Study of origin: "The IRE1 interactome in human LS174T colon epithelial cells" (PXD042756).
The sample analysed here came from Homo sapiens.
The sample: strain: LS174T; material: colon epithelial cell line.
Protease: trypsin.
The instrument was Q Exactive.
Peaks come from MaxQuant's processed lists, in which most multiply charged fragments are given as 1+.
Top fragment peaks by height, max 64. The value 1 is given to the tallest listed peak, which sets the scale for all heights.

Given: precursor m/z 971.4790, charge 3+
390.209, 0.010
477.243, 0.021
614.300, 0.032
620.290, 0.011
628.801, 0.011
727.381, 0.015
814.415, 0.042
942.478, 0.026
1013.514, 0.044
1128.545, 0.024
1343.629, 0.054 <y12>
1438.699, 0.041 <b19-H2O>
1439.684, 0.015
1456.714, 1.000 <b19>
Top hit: SAAPGGGSVAAAAAAM(+15.99)GAALGSM(+15.99)VGLMTYGRR (speculative) or SAAPGGGSVAAAAAAM(+15.99)GAALGSMVGLM(+15.99)TYGRR (speculative) or SAAPGGGSVAAAAAAMGAALGSM(+15.99)VGLM(+15.99)TYGRR (speculative)